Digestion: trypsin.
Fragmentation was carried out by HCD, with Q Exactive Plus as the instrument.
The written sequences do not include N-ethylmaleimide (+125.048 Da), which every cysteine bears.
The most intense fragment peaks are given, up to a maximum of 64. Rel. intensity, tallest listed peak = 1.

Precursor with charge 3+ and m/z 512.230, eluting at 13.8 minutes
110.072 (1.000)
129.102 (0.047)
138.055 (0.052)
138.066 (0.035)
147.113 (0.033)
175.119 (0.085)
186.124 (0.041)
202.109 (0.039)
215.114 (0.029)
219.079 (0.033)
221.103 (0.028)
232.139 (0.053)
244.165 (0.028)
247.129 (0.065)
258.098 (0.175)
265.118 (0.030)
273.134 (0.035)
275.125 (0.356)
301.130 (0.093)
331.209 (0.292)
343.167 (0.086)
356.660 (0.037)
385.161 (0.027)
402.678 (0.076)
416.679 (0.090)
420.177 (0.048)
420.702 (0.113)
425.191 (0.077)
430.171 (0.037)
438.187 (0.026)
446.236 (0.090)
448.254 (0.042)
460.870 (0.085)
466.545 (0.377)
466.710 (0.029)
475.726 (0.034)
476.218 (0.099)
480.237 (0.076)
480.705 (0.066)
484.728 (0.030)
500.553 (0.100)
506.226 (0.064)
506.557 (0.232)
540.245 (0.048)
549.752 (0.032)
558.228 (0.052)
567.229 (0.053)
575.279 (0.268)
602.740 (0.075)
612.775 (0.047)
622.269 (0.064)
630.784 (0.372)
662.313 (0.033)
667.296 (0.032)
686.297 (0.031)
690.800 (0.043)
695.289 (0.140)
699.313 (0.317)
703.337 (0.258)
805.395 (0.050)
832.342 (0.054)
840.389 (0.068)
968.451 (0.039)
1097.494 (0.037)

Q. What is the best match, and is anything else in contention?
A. HHYEQHQEDVGR, probability 99%

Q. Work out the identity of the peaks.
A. imm H 110.072 | b2^2 138.066 | y1 175.119 | y2-NH3 215.114 | y2 232.139 | a2 247.129 | int(HY-CO) 273.134 | b2 275.125 | int(HY) 301.130 | y3 331.209 | y6-H2O^2 343.167 | b6^2 416.679 | b3-H2O 420.177 | y7^2 420.702 | int(HYE) 430.171 | b3 438.187 | y4 446.236 | y11^3 466.545 | y8-H2O^2 475.726 | y8-NH3^2 476.218 | b7^2 480.705 | y8^2 484.728 | parent-H2O^3 506.226 | parent-NH3^3 506.557 | y9-H2O^2 540.245 | int(HYEQ) 558.228 | b4 567.229 | y5 575.279 | b9^2 602.740 | y10-NH3^2 622.269 | y10^2 630.784 | a5 667.296 | y11-NH3^2 690.800 | b5 695.289 | y11^2 699.313 | y6 703.337 | b6 832.342 | y7 840.389 | y8 968.451 | y9 1097.494